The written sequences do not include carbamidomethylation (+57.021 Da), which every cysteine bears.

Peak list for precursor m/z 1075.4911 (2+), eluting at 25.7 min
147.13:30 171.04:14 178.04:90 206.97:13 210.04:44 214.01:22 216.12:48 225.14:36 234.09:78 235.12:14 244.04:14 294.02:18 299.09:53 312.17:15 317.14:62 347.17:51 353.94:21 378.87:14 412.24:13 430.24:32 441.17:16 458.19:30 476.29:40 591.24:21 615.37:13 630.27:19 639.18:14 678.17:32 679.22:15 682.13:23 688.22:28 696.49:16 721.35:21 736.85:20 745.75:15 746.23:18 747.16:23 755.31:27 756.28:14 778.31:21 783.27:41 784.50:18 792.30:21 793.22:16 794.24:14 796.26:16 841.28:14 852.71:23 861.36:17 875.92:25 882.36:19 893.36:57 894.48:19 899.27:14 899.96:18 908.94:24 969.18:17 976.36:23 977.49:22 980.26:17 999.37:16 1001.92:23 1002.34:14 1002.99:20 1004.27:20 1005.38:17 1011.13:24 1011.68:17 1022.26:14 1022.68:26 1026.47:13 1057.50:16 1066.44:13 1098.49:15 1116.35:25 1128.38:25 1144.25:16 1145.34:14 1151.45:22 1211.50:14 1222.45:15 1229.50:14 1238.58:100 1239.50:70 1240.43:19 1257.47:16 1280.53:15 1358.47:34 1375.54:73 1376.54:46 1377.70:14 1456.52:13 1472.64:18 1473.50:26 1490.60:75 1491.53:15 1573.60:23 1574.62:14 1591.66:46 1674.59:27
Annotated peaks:
147.13	y1
234.09	y2
347.17	y3
476.29	y4
591.24	y5
678.17	y6
792.30	y7
893.36	y8
1151.45	y10
1238.58	y11
1375.54	y12
688.22	y12++
1490.60	y13
745.75	y13++
1591.66	y14
796.26	y14++
1011.68	y18++
317.14	b3
999.37	b9
1128.38	b10
1257.47	b11
1358.47	b12
1472.64	b13
1674.59	b15
216.12	y2-H2O
458.19	y4-H2O
1473.50	y13-NH3
1573.60	y14-H2O
299.09	b3-H2O
1229.50	a11
736.85	b13++ or y13-H2O++
1002.34	b18++ or y18-H2O++
1066.44	parent-H2O++
679.22	y6 13C
894.48	y8 13C
1239.50	y11 13C
1376.54	y12 13C
1491.53	y13 13C
Best match: KTSQ(deam)LTDHSEETNSDELSK - highly likely
Modified residues: deamidation on Q4 | Monoisotopic mass: 2148.9659 Da | Error: +0.8 ppm | Matched intensity: 51% | Bonds covered: 16 of 18 | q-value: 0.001 | Measured neutral mass: 2148.968 Da | Order taken from the database: T2-S3, Q4-L5

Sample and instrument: Proteins were digested with trypsin. Ions fragmented via HCD. The fragment scans are low resolution (about ±0.5 m/z).